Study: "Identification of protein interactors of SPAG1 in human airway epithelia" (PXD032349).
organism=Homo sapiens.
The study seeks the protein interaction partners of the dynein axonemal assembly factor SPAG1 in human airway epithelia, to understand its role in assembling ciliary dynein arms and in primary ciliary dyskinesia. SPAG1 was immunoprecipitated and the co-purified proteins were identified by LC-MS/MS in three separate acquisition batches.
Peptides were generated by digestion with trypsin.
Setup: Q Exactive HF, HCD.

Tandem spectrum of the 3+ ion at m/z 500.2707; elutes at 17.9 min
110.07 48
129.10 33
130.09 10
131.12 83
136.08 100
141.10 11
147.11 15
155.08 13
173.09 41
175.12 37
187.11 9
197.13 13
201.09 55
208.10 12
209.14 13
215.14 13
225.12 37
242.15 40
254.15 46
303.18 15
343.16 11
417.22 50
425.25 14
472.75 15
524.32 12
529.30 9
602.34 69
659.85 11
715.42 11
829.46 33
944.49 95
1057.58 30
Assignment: LQAEIDNIK[Carbamidomethyl]NQR, fairly confident, 90%
Modifications: carbamidomethylation on K9 | Intensity explained: 55% | Backbone bonds with an ion: 9 of 11 | Protein match: Keratin, type II cytoskeletal 7 (KRT7, P08729) | Precursor neutral mass: 1497.790 Da
Annotation:
944.49: y7
602.34: y4
201.09: int(AE)
417.22: y3
173.09: int(AE-28)
242.15: b2
225.12: b2-17
175.12: y1
829.46: y6
1057.58: y8
472.75: y7^2
303.18: y2
343.16: int(IDN)
715.42: y5
529.30: y8^2